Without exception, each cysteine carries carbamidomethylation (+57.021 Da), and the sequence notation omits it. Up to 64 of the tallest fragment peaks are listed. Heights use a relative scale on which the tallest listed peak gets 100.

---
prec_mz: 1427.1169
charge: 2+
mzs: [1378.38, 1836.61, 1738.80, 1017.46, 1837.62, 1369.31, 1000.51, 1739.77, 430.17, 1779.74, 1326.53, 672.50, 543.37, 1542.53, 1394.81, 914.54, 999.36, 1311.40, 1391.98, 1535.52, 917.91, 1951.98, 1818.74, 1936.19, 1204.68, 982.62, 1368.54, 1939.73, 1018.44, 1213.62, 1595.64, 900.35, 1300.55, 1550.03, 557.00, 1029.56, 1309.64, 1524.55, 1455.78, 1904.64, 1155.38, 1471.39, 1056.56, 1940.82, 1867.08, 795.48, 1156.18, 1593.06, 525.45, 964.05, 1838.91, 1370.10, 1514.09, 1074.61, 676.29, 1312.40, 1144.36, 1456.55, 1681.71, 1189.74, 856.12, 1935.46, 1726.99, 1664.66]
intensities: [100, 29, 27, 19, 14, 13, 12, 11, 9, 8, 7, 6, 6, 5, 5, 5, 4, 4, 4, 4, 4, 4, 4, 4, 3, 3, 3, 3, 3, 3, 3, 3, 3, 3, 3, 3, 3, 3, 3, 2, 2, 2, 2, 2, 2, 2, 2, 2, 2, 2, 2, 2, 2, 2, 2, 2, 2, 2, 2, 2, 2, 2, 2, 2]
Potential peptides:
  SGGMLETQNVGPEEIS(ph)DDEIELPEGK	0.99
Modified residues: phosphorylation on S16 | Elemental formula: C115H186N29O51PS | Precursor mass error: -4.1 ppm | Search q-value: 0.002 | Measured neutral mass: 2852.219 Da | Residues the ladder does not order: S1-L5, E6-T7, Q8-V10, P12-E13, E14-I15, S16-D17, E19-I20, P23-K26
Labelled peaks: 430.17 y4+, 543.37 y5+, 672.50 y6+, 676.29 b7+, 900.35 b9-H2O+, 914.54 y8+, 999.36 b10-H2O+, 1000.51 b10-NH3+, 1017.46 b10+, 1018.44 b10+ iso1, 1029.56 y9+, 1056.56 b11-H2O+, 1074.61 b11+, 1204.68 y21++, 1213.62 y11-H3PO4+, 1300.55 b13+, 1311.40 y11+, 1312.40 y11+ iso1, 1378.38 precursor-H3PO4++, 1455.78 y13-H3PO4+, 1524.55 b15-H2O+, 1535.52 y13-H2O+, 1542.53 b15+, 1664.66 y14-H2O+, 1681.71 y15-H3PO4+, 1738.80 y16-H3PO4+, 1739.77 y16-H3PO4+ iso1, 1779.74 y15+, 1818.74 y16-H2O+, 1836.61 y16+, 1837.62 y16+ iso1, 1939.73 b18+, 1940.82 b18+ iso1, 1951.98 y18-H3PO4+

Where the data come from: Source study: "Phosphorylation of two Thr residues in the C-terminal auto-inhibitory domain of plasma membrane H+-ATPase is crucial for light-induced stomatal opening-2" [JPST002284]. Source species: Arabidopsis thaliana. Recorded for this sample: material: guard cell protoplasts; extract: phosphopeptide enrichment (HAMMOC titania). The protease here was trypsin. For these measurements the instrument was LTQ Orbitrap. Fragments were measured at unit resolution, so match them within 0.5 m/z.